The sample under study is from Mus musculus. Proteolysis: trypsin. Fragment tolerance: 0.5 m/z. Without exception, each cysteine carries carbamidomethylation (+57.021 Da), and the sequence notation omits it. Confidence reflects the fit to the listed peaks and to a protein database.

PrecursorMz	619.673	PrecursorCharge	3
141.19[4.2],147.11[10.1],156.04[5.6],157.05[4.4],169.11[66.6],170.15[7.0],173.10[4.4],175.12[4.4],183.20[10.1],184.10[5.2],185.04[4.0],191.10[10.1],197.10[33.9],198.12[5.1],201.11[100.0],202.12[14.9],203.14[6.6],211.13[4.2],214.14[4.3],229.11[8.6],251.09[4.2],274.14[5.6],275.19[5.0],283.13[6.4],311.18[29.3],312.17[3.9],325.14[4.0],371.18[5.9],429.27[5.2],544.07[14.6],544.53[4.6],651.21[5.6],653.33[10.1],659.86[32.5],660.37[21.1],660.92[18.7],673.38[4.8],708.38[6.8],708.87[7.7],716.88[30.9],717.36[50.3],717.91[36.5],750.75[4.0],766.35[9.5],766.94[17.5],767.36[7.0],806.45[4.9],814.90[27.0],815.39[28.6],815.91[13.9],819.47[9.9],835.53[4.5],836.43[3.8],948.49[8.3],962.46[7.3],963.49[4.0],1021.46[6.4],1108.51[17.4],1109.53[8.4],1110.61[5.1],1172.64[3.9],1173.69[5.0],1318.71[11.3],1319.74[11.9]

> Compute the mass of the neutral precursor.
That works out to 1855.997 Da: (m/z − 1.00728) × 3.

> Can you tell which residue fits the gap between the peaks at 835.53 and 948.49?
The residue matching the gap of 112.96 is leucine or isoleucine (L/I), residue mass 113.08.

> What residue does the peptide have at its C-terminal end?
That is lysine (K).

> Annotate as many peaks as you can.
147.11,y1
429.27,y4
835.53,y7
948.49,y8
1108.51,y9
1318.71,y11
659.86,y11++
717.36,y12++
766.35,y13++
815.39,y14++
544.07,y14+++
229.11,b2
211.13,b2-H2O
201.11,a2
311.18,y8-H2O+++ or y8-NH3+++
1109.53,y9 M+1

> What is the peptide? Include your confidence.
DIPVNPLCIYRSPGKK
Confidence: 99%
Could also be: nothing close

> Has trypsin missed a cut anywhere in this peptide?
The missed-cleavage count is 2, with no cut after R11 and K15.

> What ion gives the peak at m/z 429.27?
Ion: y4. m/z: 429.27. Corresponds to the last 4 residues (PGKK), charge 1+.

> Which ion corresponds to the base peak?
The annotation at m/z 201.11 is a2, which stands for the first 2 residues (DI), charge 1+, minus CO.

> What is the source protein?
Antithrombin-III (Serpinc1, P32261), residues 47 to 62.